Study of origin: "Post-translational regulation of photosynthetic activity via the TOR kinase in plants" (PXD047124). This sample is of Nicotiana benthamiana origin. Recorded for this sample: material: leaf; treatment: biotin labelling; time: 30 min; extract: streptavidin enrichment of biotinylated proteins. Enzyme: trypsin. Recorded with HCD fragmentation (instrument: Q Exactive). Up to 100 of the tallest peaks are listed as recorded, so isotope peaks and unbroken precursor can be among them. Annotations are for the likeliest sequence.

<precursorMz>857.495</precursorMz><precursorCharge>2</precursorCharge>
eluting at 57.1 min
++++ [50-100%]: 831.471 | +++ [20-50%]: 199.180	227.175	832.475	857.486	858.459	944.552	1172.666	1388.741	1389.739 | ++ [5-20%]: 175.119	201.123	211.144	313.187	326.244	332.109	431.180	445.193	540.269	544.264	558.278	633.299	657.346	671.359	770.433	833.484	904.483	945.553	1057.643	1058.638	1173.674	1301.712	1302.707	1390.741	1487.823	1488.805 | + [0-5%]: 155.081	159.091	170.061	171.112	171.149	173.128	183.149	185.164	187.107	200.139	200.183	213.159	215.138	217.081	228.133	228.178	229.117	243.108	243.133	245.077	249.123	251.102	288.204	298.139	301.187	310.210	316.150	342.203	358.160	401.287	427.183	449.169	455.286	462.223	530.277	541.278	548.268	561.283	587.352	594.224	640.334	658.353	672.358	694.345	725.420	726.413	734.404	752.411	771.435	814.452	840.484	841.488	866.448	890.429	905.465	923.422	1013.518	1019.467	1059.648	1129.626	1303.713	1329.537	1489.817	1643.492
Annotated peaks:
175.119	y1
183.149	int LP-28
185.164	int LV-28
187.107	int VS
199.180	a2
200.183	a2 isotope
201.123	int DL-28
211.144	int LP
213.159	int LV
215.138	int EL-28
217.081	int SE
227.175	b2
228.178	b2 isotope
229.117	int DL
243.133	int EL
245.077	int ED
288.204	y2
298.139	int VSE-18
316.150	int VSE
326.244	b3
332.109	int SED
342.203	int DLL
358.160	int EDL
401.287	y3
431.180	int VSED
445.193	int SEDL
587.352	y5
657.346	b6
658.353	b6 isotope
752.411	b7-18
770.433	b7
771.435	b7 isotope
814.452	y7-17
831.471	y7
832.475	y7 isotope
833.484	y7 2nd isotope
944.552	y8
945.553	y8 isotope
1057.643	y9
1058.638	y9 isotope
1059.648	y9 2nd isotope
1172.666	y10
1173.674	y10 isotope
1301.712	y11
1302.707	y11 isotope
1303.713	y11 2nd isotope
1388.741	y12
1389.739	y12 isotope
1390.741	y12 2nd isotope
1487.823	y13
Likeliest peptide: LLVSEDLLPFGELLR
Confidence in the match: confident, 99%
Modified residues: none
Matched intensity: 69%